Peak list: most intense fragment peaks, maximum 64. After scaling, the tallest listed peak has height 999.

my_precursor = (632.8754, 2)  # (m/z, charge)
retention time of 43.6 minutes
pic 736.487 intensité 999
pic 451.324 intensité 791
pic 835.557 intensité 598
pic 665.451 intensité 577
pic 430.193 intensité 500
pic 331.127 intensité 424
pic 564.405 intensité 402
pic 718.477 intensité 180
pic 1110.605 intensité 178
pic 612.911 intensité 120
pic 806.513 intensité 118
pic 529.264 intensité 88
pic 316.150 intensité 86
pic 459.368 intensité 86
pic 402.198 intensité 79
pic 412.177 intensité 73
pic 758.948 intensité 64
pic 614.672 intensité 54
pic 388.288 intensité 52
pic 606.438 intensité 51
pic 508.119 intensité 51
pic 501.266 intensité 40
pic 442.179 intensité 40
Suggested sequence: NTDVVATLK[+304.2071]
Match probability: 99%
Runners-up: n/a
Molecular formula: C49[13C]7H98N12[15N]2O18
Theoretical neutral mass: 1263.7359 Da
Precursor error: +0.3 ppm
Bond coverage: 6 of 8
Taxon: Homo sapiens
Measured neutral mass: 1263.736 Da
Residues the ladder does not order: N1-D3
What each peak is:
316.150  int TDV
331.127  b3
402.198  a4
412.177  b4-H2O
430.193  b4
451.324  y1
501.266  a5
529.264  b5
564.405  y2
665.451  y3
718.477  y4-H2O
736.487  y4
835.557  y5

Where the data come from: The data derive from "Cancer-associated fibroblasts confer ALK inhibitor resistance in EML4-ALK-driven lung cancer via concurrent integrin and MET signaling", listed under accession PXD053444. Taxon: Homo sapiens. Sample details: run type: fraction series; extract: whole proteome (no phospho-enrichment); tmt channels: vehicle (DMSO) or ALK inhibitor (AL1), monoculture or coculture with fibroblasts, 4 replicates each; fraction: 08. The peptides come from proteins digested with trypsin. The instrument used was Q Exactive.